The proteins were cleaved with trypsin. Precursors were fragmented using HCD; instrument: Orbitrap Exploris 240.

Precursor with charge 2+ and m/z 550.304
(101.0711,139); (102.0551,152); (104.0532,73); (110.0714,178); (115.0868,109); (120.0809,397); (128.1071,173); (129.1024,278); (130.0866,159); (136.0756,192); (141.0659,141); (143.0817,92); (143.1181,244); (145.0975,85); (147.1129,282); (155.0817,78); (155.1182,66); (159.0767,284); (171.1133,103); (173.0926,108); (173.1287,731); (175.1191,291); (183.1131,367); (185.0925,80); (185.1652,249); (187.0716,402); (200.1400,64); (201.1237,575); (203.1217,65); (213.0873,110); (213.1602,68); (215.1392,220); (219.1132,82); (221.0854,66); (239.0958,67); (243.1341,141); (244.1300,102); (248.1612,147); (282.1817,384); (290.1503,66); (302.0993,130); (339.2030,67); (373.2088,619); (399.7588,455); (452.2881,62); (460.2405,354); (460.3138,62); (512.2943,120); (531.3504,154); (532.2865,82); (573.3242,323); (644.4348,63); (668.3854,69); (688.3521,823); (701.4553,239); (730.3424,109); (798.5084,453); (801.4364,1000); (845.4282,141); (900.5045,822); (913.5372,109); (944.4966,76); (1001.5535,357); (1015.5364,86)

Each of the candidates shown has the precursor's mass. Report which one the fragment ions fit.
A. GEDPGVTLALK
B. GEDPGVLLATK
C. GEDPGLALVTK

The answer is C. Looking at matched b and y ions, we get 8 for A, 9 for B and 11 for C.

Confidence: 99%
Explained peaks: 102.0551 (immonium E) | 129.1024 (y1-H2O) | 130.0866 (y1-NH3) | 147.1129 (y1) | 159.0767 (a2) | 187.0716 (b2) | 248.1612 (y2) | 302.0993 (b3) | 339.2030 (internal PGLA) | 399.7588 (y8^2) | 452.2881 (internal PGLAL) | 460.3138 (y4) | 531.3504 (y5) | 644.4348 (y6) | 701.4553 (y7) | 798.5084 (y8) | 913.5372 (y9)